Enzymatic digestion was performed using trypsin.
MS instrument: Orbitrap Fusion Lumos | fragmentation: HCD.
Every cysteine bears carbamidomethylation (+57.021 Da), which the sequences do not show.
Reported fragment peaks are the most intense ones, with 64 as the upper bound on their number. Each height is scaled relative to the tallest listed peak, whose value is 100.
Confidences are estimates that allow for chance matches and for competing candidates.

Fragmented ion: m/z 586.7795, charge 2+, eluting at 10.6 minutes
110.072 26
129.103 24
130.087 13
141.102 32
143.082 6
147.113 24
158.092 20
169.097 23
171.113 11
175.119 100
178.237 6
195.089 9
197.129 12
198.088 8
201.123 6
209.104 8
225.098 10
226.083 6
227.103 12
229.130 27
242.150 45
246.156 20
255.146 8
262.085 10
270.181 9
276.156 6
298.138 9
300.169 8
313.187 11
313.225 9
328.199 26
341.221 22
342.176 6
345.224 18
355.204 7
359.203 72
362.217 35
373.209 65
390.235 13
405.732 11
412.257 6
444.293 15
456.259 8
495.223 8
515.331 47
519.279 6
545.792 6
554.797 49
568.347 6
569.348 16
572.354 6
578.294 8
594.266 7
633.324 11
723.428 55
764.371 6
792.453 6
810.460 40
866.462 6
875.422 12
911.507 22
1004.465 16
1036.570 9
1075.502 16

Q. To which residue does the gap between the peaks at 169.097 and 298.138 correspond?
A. Here the gap is 129.041, a match for glutamate (E) with its residue mass of 129.043.

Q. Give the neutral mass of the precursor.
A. That works out to 1171.544 Da: (m/z − 1.00728) × 2.

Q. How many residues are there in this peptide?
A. It has 11 residues.

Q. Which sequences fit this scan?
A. {"PAENQNESGVK": 0.99}

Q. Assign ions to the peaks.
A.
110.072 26 unknown
129.103 24 y1-H2O+
130.087 13 y1-NH3+
141.102 32 a2+
143.082 6 unknown
147.113 24 y1+
158.092 20 unknown
169.097 23 b2+
171.113 11 unknown
175.119 100 unknown
178.237 6 unknown
195.089 9 unknown
197.129 12 unknown
198.088 8 unknown
201.123 6 unknown
209.104 8 unknown
225.098 10 unknown
226.083 6 unknown
227.103 12 unknown
229.130 27 unknown
242.150 45 unknown
246.156 20 unknown
255.146 8 unknown
262.085 10 unknown
270.181 9 unknown
276.156 6 unknown
298.138 9 b3+
300.169 8 unknown
313.187 11 unknown
313.225 9 unknown
328.199 26 unknown
341.221 22 unknown
342.176 6 unknown
345.224 18 unknown
355.204 7 unknown
359.203 72 unknown
362.217 35 unknown
373.209 65 y4-NH3+
390.235 13 y4+
405.732 11 unknown
412.257 6 unknown
444.293 15 unknown
456.259 8 unknown
495.223 8 unknown
515.331 47 unknown
519.279 6 y5+
545.792 6 unknown
554.797 49 unknown
568.347 6 unknown
569.348 16 unknown
572.354 6 unknown
578.294 8 unknown
594.266 7 unknown
633.324 11 y6+
723.428 55 unknown
764.371 6 unknown
792.453 6 unknown
810.460 40 unknown
866.462 6 unknown
875.422 12 y8+
911.507 22 unknown
1004.465 16 y9+
1036.570 9 unknown
1075.502 16 y10+

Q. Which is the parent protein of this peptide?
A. 4-hydroxy-3-methylbut-2-enyl diphosphate reductase (ispH, Q2RIU7), residues 709 to 719 (shared; other genes: 1).

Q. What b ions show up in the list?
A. b2 and b3.

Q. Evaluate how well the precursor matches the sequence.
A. Calculated m/z 586.7807 implies an error of -2.1 ppm.

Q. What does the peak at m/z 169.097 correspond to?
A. That peak, m/z 169.097, is b2+: the first 2 residues (PA), charge 1+.